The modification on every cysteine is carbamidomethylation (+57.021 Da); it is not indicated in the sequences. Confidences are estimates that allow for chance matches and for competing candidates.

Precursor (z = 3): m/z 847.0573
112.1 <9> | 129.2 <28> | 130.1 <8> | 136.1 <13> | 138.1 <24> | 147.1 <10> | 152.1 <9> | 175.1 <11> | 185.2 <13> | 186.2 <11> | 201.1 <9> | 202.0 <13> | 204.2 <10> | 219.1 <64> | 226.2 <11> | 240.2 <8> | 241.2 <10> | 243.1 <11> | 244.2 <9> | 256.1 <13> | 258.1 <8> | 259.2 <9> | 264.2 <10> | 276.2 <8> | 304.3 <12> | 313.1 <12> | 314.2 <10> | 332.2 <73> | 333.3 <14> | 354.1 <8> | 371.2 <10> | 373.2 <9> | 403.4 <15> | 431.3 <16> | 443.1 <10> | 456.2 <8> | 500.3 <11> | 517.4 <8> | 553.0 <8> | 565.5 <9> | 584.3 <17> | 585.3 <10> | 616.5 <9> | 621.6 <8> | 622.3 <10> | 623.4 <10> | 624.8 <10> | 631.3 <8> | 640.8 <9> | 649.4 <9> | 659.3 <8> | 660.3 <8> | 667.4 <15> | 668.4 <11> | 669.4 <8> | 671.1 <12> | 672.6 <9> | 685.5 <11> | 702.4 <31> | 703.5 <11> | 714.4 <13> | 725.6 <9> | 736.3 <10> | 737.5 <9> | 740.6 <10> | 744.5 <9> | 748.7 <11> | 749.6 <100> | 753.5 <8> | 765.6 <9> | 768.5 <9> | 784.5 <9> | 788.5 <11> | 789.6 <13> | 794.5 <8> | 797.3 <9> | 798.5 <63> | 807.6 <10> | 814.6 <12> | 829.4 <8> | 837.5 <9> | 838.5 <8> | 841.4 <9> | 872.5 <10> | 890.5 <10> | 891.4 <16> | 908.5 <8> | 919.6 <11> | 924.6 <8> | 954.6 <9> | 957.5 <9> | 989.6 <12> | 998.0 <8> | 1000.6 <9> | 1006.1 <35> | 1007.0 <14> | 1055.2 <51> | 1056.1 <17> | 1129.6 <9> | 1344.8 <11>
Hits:
#1 AM(ox)IVPSSPSKT(ph)PEEVSTPAEEEK (moderate, 80%)
#2 AM(ox)IVPSSPS(ph)KTPEEVSTPAEEEK (very low, 5%)
#3 AM(ox)IVPSS(ph)PSKTPEEVSTPAEEEK (very low, 5%)
Protein match: Ankyrin-2 (ANK2, Q01484); Position in protein: 3787-3809; Organism: Homo sapiens; Neutral mass: 2538.150 Da
Peaks accounted for for the first candidate:
- y1, 147.1
- y2, 276.2
- y8, 890.5
- y9, 989.6
- y19 2+, 1055.2
- b2, 219.1
- b3, 332.2
- b4, 431.3
- y1-H2O, 129.2
- y2-H2O, 258.1
- y2-NH3, 259.2
- y8-H2O, 872.5
- y13-H3PO4 2+, 714.4
- y19-H3PO4 2+, 1006.1
- b2-H2O, 201.1
- a3, 304.3
- a4, 403.4
- a5, 500.3
- y6 or b7, 702.4
- b19-H3PO4 2+ or y17-NH3 2+, 954.6
- parent-H3PO4 3+, 814.6
- parent-H2O 3+, 841.4

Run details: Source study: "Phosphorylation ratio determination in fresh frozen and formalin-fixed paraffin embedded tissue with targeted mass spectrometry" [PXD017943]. Sample from Homo sapiens. Recorded for this sample: material: fresh frozen brain tissue; clinical group: normal brain. Spectra from Orbitrap Fusion Lumos. Fragment masses are of low resolution, good to about 0.5 m/z.